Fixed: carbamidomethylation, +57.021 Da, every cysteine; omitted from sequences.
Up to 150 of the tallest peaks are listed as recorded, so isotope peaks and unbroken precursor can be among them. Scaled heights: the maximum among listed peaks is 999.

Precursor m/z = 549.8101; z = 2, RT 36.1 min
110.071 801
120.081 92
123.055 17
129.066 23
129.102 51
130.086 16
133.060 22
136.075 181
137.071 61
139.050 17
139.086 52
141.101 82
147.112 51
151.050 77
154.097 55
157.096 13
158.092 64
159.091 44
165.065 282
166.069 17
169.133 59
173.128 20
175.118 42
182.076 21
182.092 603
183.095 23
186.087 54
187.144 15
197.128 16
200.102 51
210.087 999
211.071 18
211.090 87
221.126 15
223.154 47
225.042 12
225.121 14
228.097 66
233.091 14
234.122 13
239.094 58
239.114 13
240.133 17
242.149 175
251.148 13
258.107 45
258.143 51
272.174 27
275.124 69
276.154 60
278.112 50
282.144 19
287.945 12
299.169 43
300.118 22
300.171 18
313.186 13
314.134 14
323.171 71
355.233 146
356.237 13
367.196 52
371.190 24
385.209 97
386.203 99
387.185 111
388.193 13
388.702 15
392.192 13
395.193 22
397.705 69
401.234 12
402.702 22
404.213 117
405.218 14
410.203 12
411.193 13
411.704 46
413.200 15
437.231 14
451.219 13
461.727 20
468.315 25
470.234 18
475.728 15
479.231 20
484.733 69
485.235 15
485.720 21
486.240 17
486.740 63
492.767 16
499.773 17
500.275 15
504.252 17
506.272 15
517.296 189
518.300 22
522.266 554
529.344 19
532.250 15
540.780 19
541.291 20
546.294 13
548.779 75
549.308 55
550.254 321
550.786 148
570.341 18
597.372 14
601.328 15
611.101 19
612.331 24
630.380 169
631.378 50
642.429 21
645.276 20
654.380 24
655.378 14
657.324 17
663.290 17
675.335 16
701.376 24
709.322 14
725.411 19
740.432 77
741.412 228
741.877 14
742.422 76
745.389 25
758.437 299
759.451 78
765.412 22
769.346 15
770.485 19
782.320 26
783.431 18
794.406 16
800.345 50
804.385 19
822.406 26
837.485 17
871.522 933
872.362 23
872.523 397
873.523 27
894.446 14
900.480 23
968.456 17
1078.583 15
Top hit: (ac)-NAIQLLQEK
How sure: 99%
Lower-ranked matches: nothing close
Modifications: acetylation on the N-terminus | Formula: C48H83N13O16 | Calculated mass: 1097.6081 Da | Explained intensity: 45% | Bonds covered: 7 of 8 | From protein: CST complex subunit STN1 (STN1, Q9H668) | Position in protein: 269-277 | Organism: Homo sapiens | Precursor neutral mass: 1097.606 Da | Stretches of unproven order: N1-A2
Assigned peaks:
  129.066 a1
  129.102 y1-H2O
  130.086 y1-NH3
  147.112 y1
  200.102 a2
  210.087 b2-H2O
  211.071 b2-NH3
  211.090 b2-H2O isotope
  228.097 b2
  242.149 int(IQ)
  258.107 int(QE)
  258.143 y2-H2O
  276.154 y2
  313.186 a3
  323.171 b3-H2O
  355.233 int(IQL)
  356.237 int(IQL) isotope
  371.190 int(LQE)
  386.203 y3-H2O
  387.185 y3-NH3
  404.213 y3
  405.218 y3 isotope
  468.315 int(IQLL)
  517.296 y4
  518.300 y4 isotope
  541.291 p-NH3++
  630.380 y5
  631.378 y5 isotope
  740.432 y6-H2O
  741.412 y6-NH3
  742.422 y6-NH3 isotope
  758.437 y6
  871.522 y7
  872.523 y7 isotope
  873.523 y7 2nd isotope

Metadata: The sample material stems from Homo sapiens. Proteolysis was carried out with trypsin. The data were collected using HCD fragmentation.